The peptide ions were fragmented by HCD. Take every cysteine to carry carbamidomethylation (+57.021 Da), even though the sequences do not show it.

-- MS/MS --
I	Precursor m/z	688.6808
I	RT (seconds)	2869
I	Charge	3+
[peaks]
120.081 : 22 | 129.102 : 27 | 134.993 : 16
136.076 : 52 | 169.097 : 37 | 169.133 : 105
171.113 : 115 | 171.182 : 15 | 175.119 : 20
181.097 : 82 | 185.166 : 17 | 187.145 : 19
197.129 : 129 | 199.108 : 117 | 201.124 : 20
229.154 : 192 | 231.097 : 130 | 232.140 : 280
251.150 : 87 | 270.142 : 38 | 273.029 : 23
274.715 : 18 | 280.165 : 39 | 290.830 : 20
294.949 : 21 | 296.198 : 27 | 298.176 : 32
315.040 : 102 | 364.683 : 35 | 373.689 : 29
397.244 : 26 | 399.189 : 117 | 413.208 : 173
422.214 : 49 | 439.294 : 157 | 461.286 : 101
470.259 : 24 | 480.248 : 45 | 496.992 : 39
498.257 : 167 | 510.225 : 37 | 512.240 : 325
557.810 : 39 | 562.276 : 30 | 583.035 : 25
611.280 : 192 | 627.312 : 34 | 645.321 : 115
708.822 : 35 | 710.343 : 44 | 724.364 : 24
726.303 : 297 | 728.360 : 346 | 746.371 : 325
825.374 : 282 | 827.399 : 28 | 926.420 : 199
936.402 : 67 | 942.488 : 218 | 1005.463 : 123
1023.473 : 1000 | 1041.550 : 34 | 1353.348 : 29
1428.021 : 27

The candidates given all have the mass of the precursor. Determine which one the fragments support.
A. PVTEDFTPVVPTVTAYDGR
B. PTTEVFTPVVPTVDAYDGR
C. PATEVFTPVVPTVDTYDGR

Choice C, PATEVFTPVVPTVDTYDGR.

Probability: 99%
Assignments: [(120.081, "Imm-F"), (136.076, "Imm-Y"), (169.097, "b2"), (169.133, "int PV-CO"), (171.113, "int TP-CO"), (175.119, "y1"), (181.097, "int TP-H2O"), (197.129, "int PV"), (199.108, "int TP"), (201.124, "int TV"), (231.097, "int TE"), (232.140, "y2"), (270.142, "b3"), (280.165, "int TPV-H2O"), (296.198, "int PVV"), (298.176, "int TPV"), (397.244, "int TPVV"), (399.189, "b4"), (470.259, "a5"), (480.248, "b5-H2O"), (498.257, "b5"), (510.225, "y4"), (512.240, "y9^2"), (611.280, "y5"), (627.312, "b6-H2O"), (645.321, "b6"), (726.303, "y6"), (728.360, "b7-H2O"), (746.371, "b7"), (825.374, "y7"), (926.420, "y8"), (942.488, "b9"), (1005.463, "y9-H2O"), (1023.473, "y9"), (1041.550, "b10")]